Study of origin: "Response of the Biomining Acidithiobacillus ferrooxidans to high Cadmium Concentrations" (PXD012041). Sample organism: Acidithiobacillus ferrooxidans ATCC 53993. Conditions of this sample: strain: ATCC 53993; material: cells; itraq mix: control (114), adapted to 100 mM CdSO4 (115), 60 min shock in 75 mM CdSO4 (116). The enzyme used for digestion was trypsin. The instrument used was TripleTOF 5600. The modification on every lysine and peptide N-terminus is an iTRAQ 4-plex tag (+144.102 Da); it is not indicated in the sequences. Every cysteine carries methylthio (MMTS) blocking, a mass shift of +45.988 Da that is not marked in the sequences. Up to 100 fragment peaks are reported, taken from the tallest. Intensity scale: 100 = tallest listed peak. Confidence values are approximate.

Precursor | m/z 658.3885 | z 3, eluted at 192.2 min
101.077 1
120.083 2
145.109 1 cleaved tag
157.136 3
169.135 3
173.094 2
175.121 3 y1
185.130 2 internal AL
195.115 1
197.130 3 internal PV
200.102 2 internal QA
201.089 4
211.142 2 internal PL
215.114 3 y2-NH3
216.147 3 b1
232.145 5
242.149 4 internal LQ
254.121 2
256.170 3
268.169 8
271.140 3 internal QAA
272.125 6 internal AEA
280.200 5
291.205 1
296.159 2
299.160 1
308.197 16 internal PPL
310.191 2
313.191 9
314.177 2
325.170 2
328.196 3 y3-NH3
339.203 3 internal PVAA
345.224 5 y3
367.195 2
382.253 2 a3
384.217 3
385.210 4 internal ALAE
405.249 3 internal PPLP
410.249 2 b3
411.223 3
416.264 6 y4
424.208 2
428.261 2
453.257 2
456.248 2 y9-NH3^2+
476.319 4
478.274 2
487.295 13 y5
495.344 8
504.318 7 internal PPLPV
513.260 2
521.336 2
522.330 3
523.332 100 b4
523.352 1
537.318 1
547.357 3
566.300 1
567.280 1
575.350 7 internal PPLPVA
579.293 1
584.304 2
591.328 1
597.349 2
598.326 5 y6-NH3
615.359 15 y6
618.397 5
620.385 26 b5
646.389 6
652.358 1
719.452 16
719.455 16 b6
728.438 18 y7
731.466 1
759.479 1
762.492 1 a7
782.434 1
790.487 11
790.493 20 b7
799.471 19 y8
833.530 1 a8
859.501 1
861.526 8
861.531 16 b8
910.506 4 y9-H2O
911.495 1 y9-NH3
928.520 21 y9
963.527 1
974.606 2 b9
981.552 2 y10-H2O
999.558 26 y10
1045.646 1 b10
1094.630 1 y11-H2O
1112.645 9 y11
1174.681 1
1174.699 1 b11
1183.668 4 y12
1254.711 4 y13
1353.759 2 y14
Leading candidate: APPLPVAALAEALQAALGR (0.99)
PTMs: only the fixed ones | Monoisotopic mass: 1972.1591 Da | Matched intensity: 72% | Bond coverage: 16 of 18 | From protein: Type I polyketide synthase (DN052_11300, A0A2W1KGV0) | Residues: 1197-1215 | Residues the ladder does not order: L17-G18